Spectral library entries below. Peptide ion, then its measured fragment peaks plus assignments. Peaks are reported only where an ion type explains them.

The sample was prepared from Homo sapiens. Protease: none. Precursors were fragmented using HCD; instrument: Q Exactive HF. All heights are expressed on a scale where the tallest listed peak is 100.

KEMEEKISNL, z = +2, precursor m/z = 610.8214
86.098 100 imm L/I
87.057 19 imm N
101.109 15 a1
102.057 20 imm E
132.103 22 y1
229.121 10 y2-NH3
240.137 64 b2-H2O
241.120 11 b2-NH3
246.147 17 y2
258.148 16 b2
316.153 10 y3-NH3
536.759 12 b9-NH3 2+
602.310 12 precursor-NH3 2+
647.276 11 b5
870.444 9 b7-H2O
963.491 16 y8
1092.534 11 y9
Certainty: confident

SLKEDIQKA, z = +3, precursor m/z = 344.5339
84.046 6 imm E-H2O
84.082 29 imm K-NH3
86.098 100 imm L/I
90.056 3 y1
101.072 4 imm Q
102.056 5 imm E
173.130 43 a2
201.125 9 b2
218.152 10 y2
328.203 8 y3-H2O
329.185 15 y3-NH3
346.213 5 y3
373.176 6 KED internal
407.723 5 b7 2+
416.236 7 y7 2+
458.265 5 b4
486.261 3 LKED internal
573.293 9 b5
703.369 3 y6
Certainty: confident

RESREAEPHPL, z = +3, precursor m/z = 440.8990
102.056 12 imm E
110.073 99 imm H
114.093 6 y1-H2O
132.103 4 y1
229.157 100 y2
286.154 4 b2
329.670 3 b5 2+
365.187 6 b6 2+
429.711 30 b7 2+
478.238 23 b8 2+
538.253 6 b9-NH3 2+
546.768 92 b9 2+
841.389 5 b7-NH3
Certainty: confident

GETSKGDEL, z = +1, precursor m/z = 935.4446
84.082 57 imm K-NH3
159.078 4 a2
171.078 16 TS-H2O internal
187.073 28 b2
189.088 4 TS internal
198.126 14 SK-H2O internal
216.136 100 SK internal
288.122 23 b3
299.174 8 TSK-H2O internal
301.153 12 KGD internal
317.185 33 TSK internal
347.159 3 a4
357.144 63 b4-H2O
374.207 6 TSKG internal
375.155 25 b4
388.187 8 SKGD internal
415.187 5 y4-H2O
430.195 10 KGDE internal
485.241 11 b5-H2O
503.251 18 b5
542.262 19 b6-H2O
543.284 4 y5-H2O
560.272 28 b6
561.293 69 y5
630.315 6 y6-H2O
648.325 32 y6
657.289 8 b7-H2O
675.300 49 b7
731.357 4 y7-H2O
749.374 25 y7
776.350 4 a8
786.336 8 b8-H2O
804.344 26 b8
917.429 13 precursor-H2O
Certainty: confident

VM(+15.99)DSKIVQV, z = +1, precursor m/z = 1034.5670
72.082 10 imm V
84.082 16 imm K-NH3
213.162 5 IV internal
216.136 14 SK internal
228.136 8 y2-H2O
246.147 6 y2
247.113 35 b2
263.072 11 M(+15.99)D internal
298.143 8 b3-CH4SO
313.154 16 DSK-H2O internal
329.221 6 SKI internal
331.164 28 DSK internal
341.221 6 IVQ internal
345.215 4 y3
350.105 8 M(+15.99)DS internal
362.141 42 b3
385.175 15 b4-CH4SO
428.292 11 SKIV internal
431.163 7 b4-H2O
444.249 7 DSKI internal
449.174 61 b4
478.201 8 M(+15.99)DSK internal
513.272 31 b5-CH4SO
559.260 16 b5-H2O
577.270 51 b5
586.397 16 y5
626.356 84 b6-CH4SO
662.360 19 a6
672.344 32 b6-H2O
673.429 18 y6
690.355 100 b6
725.426 67 b7-CH4SO
761.432 12 a7
771.413 8 b7-H2O
788.458 7 y7
789.424 66 b7
853.482 17 b8-CH4SO
917.483 18 b8
935.499 4 y8
970.565 32 precursor-CH4SO
Certainty: confident

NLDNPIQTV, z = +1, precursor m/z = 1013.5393
70.067 21 imm P
86.098 15 imm L/I
101.072 10 imm Q
118.088 12 y1
183.151 52 PI-CO internal
200.141 33 a2
211.146 26 PI internal
212.105 18 NP internal
228.137 65 b2
230.079 10 DN internal
230.116 12 QT internal
242.152 8 IQ internal
325.190 36 NPI internal
327.133 12 DNP internal
329.185 34 y3-H2O
339.206 100 PIQ internal
343.164 24 b3
347.196 29 y3
429.215 8 a4
440.182 29 b4-NH3
440.218 20 LDNP internal
440.254 28 PIQT internal
453.250 15 NPIQ internal
457.208 63 b4
537.235 54 b5-NH3
539.324 21 y5-H2O
540.307 16 y5-NH3
554.261 43 b5
557.335 81 y5
639.351 11 a6
650.321 27 b6-NH3
667.345 24 b6
671.379 8 y6
778.381 11 b7-NH3
795.403 11 b7
Certainty: confident